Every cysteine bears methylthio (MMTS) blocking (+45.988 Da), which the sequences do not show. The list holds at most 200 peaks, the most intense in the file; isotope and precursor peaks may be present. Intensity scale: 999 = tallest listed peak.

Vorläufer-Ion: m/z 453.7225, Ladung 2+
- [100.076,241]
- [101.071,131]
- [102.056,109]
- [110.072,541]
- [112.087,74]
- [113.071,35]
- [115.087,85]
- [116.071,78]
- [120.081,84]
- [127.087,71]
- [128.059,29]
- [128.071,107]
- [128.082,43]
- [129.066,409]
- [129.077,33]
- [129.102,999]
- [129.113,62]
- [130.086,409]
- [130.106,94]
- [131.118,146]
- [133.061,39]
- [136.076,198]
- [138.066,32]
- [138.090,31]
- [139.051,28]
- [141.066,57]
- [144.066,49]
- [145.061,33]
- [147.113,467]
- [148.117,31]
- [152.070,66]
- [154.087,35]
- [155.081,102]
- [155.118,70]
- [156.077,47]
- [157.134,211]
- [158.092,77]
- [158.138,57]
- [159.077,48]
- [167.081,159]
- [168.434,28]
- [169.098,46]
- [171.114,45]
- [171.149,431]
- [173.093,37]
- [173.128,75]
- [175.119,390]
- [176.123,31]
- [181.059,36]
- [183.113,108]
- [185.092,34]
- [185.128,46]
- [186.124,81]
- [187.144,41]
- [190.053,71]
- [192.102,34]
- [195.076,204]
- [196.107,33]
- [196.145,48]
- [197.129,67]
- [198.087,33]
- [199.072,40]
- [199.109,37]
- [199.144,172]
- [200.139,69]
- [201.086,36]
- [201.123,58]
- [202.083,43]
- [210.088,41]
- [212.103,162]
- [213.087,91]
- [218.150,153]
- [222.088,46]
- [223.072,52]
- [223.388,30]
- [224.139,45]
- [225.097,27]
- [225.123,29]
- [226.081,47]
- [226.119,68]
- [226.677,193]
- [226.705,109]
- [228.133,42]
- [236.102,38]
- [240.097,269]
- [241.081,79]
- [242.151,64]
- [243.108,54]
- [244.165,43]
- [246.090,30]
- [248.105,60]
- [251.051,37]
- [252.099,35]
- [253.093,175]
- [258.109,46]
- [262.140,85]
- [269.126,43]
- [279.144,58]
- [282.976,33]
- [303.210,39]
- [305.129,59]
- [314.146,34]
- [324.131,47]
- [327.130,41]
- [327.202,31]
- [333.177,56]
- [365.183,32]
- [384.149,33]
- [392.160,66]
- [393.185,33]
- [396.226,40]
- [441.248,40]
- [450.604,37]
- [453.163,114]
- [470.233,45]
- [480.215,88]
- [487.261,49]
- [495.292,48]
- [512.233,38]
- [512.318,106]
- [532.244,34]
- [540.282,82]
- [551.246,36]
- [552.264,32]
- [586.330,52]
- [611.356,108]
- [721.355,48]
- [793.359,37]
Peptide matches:
1. LNQASMDK - 0.80
Observed mass: 905.430 Da
Fragment annotation: 101.07 Imm-Q, 129.10 y1-H2O, 130.09 y1-NH3, 130.11 y1-H2O 13C, 147.11 y1, 148.12 y1 13C, 200.14 a2, 228.13 b2, 262.14 y2, 393.19 y3, 480.22 y4, 551.25 y5, 793.36 y7

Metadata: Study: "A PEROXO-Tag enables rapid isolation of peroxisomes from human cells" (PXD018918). Material from Homo sapiens was analysed. Conditions of this sample: strain: HEK293T; material: whole-cell lysate; extract: none (whole-cell digest); pool: Control-PEROXO and HA-PEROXO cells combined, high pH fractionated. Peptides were generated by digestion with trypsin. What were the spectra measured on? Q Exactive HF-X.